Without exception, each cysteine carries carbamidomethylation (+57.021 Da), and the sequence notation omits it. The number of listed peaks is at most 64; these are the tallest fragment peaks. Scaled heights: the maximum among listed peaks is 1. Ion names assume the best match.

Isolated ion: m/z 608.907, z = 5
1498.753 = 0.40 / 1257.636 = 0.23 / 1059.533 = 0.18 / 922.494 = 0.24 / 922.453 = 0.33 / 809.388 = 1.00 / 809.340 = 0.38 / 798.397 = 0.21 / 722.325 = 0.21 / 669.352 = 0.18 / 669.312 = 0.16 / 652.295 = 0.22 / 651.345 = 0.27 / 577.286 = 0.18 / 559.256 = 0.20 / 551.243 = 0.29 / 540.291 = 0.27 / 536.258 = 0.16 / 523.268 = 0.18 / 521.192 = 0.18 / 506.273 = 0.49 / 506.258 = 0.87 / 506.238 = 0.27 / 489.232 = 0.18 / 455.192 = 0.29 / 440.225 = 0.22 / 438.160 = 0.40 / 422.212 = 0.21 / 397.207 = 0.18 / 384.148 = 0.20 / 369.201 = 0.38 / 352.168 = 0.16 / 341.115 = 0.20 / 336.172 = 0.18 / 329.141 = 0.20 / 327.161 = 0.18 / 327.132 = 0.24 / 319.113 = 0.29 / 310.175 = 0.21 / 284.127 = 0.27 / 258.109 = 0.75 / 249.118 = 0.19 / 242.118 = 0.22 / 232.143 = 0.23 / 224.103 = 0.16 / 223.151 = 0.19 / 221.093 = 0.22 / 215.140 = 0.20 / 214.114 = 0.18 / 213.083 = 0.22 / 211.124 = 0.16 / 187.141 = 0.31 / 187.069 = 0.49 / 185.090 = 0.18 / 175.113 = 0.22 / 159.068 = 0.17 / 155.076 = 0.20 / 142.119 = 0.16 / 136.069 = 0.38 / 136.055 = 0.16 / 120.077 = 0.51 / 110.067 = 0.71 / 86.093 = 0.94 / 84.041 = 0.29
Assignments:
232.143 → y2 +GR
369.201 → y3 +H
506.258 → y4 +H
722.325 → y6 +TD
922.453 → y8 +IS
215.140 → b2 +IT
669.312 → b7
352.168 → y3-NH3
489.232 → y4-NH3
652.295 → b7-NH3
187.141 → a2
Peptide call: ITPDNGALTFAGEAALPGSPTHISTDHHGR
Confidence in the match: 60%
Precursor neutral mass: 3039.499 Da

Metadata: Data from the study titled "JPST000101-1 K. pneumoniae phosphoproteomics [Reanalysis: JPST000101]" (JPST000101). Taxon: Klebsiella pneumoniae. Phosphoproteomics of bacteria using a phosphopeptide enrichment protocol designed to identify over 1000 phosphopeptides from a single bacterial sample, used to define serine/threonine phosphorylation motifs. Sample details: extract: phosphopeptide enrichment. Cleavage enzyme: trypsin. Instrument of acquisition: TripleTOF 5600.